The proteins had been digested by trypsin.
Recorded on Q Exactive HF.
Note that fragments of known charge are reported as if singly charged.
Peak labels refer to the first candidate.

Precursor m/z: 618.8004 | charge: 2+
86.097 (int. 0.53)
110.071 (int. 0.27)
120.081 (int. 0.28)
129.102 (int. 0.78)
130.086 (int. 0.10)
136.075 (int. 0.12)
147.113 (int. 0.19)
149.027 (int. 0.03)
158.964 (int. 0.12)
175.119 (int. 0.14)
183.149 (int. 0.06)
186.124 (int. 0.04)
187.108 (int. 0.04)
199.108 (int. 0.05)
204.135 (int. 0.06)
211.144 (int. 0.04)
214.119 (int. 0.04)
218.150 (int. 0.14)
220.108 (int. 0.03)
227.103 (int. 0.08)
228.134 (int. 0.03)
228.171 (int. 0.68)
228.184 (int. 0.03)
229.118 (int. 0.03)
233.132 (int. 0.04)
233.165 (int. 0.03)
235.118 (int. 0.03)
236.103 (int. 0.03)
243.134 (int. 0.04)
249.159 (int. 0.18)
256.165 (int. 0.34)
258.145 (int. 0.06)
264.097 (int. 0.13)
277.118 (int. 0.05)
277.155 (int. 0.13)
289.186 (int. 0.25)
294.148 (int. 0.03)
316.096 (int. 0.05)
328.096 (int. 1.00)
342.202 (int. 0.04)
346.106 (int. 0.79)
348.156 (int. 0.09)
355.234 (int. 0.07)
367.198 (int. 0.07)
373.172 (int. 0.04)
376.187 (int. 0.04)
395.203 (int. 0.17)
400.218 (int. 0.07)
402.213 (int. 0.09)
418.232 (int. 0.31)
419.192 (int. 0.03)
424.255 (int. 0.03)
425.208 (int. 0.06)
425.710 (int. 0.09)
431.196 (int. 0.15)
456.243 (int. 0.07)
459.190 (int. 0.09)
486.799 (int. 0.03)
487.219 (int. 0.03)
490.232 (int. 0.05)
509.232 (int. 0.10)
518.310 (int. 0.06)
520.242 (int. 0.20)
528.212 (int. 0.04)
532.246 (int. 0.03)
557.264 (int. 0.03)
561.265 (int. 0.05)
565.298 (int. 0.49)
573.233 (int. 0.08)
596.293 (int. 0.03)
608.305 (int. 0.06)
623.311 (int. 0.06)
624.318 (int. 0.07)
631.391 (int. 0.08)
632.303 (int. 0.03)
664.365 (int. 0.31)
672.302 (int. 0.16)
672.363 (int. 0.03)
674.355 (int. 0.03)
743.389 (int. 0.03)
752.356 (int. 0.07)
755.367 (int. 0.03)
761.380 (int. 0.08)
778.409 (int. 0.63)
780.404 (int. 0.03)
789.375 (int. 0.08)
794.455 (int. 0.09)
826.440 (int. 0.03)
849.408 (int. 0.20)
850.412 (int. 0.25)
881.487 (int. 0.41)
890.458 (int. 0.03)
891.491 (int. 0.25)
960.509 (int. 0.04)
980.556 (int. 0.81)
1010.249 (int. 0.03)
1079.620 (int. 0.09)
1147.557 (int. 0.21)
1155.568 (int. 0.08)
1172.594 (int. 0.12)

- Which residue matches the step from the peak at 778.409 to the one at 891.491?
  The gap comes to 113.082. The residue that fits is leucine or isoleucine (L/I), residue mass 113.084.

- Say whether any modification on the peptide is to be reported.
  Yes; cyclisation to pyroglutamate on the N-terminus and oxidation on M3.

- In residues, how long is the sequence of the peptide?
  Number of residues: 11.

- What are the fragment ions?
  147.113 y(1); 218.150 y(2); 289.186 y(3); 418.232 y(4); 565.298 y(5); 664.365 y(6); 778.409 y(7); 891.491 y(8); 346.106 b(3); 459.190 b(4); 573.233 b(5); 672.302 b(6); 129.102 y(1)-H2O; 130.086 y(1)-NH3; 400.218 y(4)-H2O; 761.380 y(7)-NH3; 328.096 b(3)-H2O; 509.232 b(5)-CH4SO; 608.305 b(6)-CH4SO; 755.367 b(7)-CH4SO; 431.196 a(4); 186.124 int NV-CO; 214.119 int NV; 228.134 int IN; 277.118 int FE; 348.156 int SM(+15.99)I; 376.187 int VFE; 419.192 int FEAA; 490.232 int NVFE; 86.097 L/I immonium; 120.081 F immonium

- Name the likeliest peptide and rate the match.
  (-17.03)-QSM(+15.99)INVFEAAK [0.99]